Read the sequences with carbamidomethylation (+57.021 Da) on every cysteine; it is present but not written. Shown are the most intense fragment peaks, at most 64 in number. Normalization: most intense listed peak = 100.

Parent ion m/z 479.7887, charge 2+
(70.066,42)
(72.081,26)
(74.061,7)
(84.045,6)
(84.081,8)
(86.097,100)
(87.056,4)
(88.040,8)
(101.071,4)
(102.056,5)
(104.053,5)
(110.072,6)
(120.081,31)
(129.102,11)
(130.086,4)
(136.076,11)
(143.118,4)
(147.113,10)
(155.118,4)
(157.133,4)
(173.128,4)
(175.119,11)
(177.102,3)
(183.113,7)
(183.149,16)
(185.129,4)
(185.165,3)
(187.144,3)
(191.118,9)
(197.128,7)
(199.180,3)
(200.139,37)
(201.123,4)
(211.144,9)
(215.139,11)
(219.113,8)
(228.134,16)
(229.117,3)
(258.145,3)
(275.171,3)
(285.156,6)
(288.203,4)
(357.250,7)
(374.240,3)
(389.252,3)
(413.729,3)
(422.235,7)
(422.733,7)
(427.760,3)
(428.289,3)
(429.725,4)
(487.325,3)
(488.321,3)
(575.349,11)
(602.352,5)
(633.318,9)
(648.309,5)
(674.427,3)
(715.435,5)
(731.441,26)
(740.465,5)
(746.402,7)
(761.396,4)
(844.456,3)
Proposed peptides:
1. NLGVSVLTR | 0.99
Formula: C41H75N13O13; Mass error: +2.2 ppm; Share of listed intensity explained: 45%; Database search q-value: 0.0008; Observed mass: 957.563 Da; Order not shown by the fragments: N1-L2, L7-T8
Ions assigned:
* 72.08 = imm V
* 74.06 = imm T
* 86.10 = imm L/I
* 87.06 = a1
* 175.12 = y1
* 187.14 = int LT-CO
* 197.13 = int LT-H2O
* 200.14 = a2
* 215.14 = int LT
* 228.13 = b2
* 285.16 = b3
* 389.25 = y3
* 488.32 = y4
* 575.35 = y5
* 674.43 = y6
* 731.44 = y7

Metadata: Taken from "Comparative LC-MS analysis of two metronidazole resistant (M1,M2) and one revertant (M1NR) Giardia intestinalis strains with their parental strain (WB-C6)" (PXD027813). The sample was taken from Giardia lamblia ATCC 50803. Conditions of this sample: material: trophozoite cells; medium: TYI-S-33; strain: WB-C6; genotype: parental, metronidazole sensitive. Digestion enzyme: trypsin. Mass spectrometer Q Exactive Plus, fragmentation HCD.